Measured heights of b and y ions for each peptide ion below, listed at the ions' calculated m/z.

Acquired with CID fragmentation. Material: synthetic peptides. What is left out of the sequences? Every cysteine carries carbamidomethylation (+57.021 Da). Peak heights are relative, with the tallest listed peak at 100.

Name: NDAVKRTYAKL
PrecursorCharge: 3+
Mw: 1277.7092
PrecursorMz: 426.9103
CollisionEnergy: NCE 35
| No. | mass/charge | Intensity | label |
| --- | --- | --- | --- |
| 1 | 132.102 | 4 | y1 |
| 2 | 230.077 | 12 | b2 |
| 3 | 260.197 | 2 | y2 |
| 4 | 301.114 | 8 | b3 |
| 5 | 331.234 | 6 | y3 |
| 6 | 342.693 | 3 | b6++ |
| 7 | 376.227 | 12 | y6++ |
| 8 | 393.217 | 2 | b7++ |
| 9 | 400.183 | 8 | b4 |
| 10 | 440.274 | 18 | y7++ |
| 11 | 489.808 | 33 | y8++ |
| 12 | 494.297 | 5 | y4 |
| 13 | 510.267 | 4 | b9++ |
| 14 | 525.327 | 72 | y9++ |
| 15 | 528.278 | 2 | b5 |
| 16 | 574.315 | 55 | b10++ |
| 17 | 582.840 | 100 | y10++ |
| 18 | 595.345 | 10 | y5 |

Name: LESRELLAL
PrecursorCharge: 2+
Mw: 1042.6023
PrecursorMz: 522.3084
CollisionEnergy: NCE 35
| No. | mass/charge | Intensity | label |
| --- | --- | --- | --- |
| 1 | 203.139 | 25 | y2 |
| 2 | 243.134 | 8 | b2 |
| 3 | 316.223 | 6 | y3 |
| 4 | 421.243 | 5 | b7++ |
| 5 | 456.761 | 100 | b8++ |
| 6 | 465.766 | 1 | y8++ |
| 7 | 486.267 | 4 | b4 |
| 8 | 615.310 | 2 | b5 |
| 9 | 728.394 | 18 | b6 |
| 10 | 801.483 | 19 | y7 |
| 11 | 841.478 | 68 | b7 |
| 12 | 912.515 | 30 | b8 |
| 13 | 930.525 | 1 | y8 |

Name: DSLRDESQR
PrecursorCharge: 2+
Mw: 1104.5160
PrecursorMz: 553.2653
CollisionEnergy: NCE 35
| No. | mass/charge | Intensity | label |
| --- | --- | --- | --- |
| 1 | 175.119 | 6 | y1 |
| 2 | 303.178 | 2 | y2 |
| 3 | 390.210 | 16 | y3 |
| 4 | 402.180 | 1 | b7++ |
| 5 | 452.236 | 2 | y7++ |
| 6 | 466.209 | 4 | b8++ |
| 7 | 472.251 | 8 | b4 |
| 8 | 495.752 | 100 | y8++ |
| 9 | 519.252 | 25 | y4 |
| 10 | 587.278 | 21 | b5 |
| 11 | 634.279 | 13 | y5 |
| 12 | 716.321 | 14 | b6 |
| 13 | 803.353 | 2 | b7 |
| 14 | 903.464 | 1 | y7 |
| 15 | 931.412 | 14 | b8 |